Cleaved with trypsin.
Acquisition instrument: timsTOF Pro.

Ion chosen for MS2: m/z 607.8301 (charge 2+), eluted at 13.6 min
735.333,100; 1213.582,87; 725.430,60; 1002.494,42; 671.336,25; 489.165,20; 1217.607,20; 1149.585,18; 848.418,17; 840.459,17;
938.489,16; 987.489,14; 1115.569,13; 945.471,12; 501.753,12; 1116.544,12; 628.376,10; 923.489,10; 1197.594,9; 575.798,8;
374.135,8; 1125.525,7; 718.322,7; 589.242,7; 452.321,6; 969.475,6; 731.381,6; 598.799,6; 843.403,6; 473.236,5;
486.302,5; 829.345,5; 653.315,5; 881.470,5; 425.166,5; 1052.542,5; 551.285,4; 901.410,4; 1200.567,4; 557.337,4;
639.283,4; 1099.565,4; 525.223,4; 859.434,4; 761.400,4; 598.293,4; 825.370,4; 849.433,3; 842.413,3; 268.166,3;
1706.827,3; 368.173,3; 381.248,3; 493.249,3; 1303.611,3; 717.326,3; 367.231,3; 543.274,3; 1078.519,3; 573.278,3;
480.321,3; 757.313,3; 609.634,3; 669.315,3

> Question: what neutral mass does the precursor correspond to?
In daltons, 1213.646, from (m/z − 1.00728) × 2.

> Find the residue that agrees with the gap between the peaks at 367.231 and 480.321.
Taking the difference yields 113.090, in agreement with leucine or isoleucine (L/I), residue mass 113.084.

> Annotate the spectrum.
{"y6": 735.333, "y6^2": 368.173, "y7": 848.418, "y8": 945.471, "y8^2": 473.236, "y9": 1002.494, "y9^2": 501.753, "y10": 1115.569, "b4": 367.231, "b5": 480.321, "y6-CH4SO": 671.336, "y6-H2O": 717.326, "y8-CH4SO": 881.470, "y9-CH4SO": 938.489, "a5": 452.321, "int. LGP": 268.166, "int. LGPL": 381.248}

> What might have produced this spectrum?
VLGPLPSEQM(ox)K
How sure: secure

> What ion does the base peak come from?
The peak at m/z 735.333 is the ion y6, which here means the last 6 residues (PSEQMK), charge 1+.

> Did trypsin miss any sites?
Zero.

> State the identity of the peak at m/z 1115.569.
The signal at m/z 1115.569 corresponds to y10, namely the last 10 residues (LGPLPSEQMK), charge 1+.

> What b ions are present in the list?
b4 and b5.